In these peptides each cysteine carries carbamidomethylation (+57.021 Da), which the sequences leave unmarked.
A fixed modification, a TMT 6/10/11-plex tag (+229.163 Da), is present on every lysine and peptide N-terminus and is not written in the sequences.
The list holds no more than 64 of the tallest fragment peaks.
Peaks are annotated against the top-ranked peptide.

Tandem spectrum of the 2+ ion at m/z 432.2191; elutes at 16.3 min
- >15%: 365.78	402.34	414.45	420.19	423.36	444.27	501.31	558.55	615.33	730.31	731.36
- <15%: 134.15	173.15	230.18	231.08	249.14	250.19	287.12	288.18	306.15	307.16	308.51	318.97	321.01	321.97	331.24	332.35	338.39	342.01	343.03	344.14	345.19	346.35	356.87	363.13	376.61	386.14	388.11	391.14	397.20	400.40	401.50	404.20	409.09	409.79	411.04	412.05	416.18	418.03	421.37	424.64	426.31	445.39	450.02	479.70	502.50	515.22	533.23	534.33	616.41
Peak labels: 134.15 (y1 +D); 249.14 (y2 +D); 306.15 (y3 +G); 363.13 (y4 +G); 420.19 (y5 +G); 533.23 (y6 +I); 331.24 (b1 +T); 444.27 (b2 +I); 501.31 (b3 +G); 615.33 (b5 +GG); 730.31 (b6 +D); 231.08 (y2-H2O); 288.18 (y3-H2O); 515.22 (y6-H2O); 426.31 (b2-H2O); 423.36 (precursor-H2O 2+); 421.37 (y5 M+1); 445.39 (b2 M+1); 502.50 (b3 M+1); 534.33 (y6 M+1); 616.41 (b5 M+1); 731.36 (b6 M+1)
Peptide: TIGGGDD
Estimated confidence: near certain
PTMs: only the fixed ones
Molecular formula: C32[13C]4H59N8[15N]O15
Error: +0.2 ppm
Backbone bonds with an ion: 6 of 6
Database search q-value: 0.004
Specificity: one end was not made by the enzyme
Residues the ladder does not order: none

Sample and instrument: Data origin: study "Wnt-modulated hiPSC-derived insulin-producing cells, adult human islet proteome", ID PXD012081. The sample comes from Homo sapiens. Experimental condition: run type: fraction series; material: hiPSC-derived pancreatic endocrine cells and adult pancreatic islets (mixed in TMT pool); extract: basic pH reversed-phase peptide fraction. The proteins had been digested by trypsin. The fragmentation method was CID, and the measurements were made on Orbitrap Fusion. Expect fragment mass errors of up to 0.5 m/z.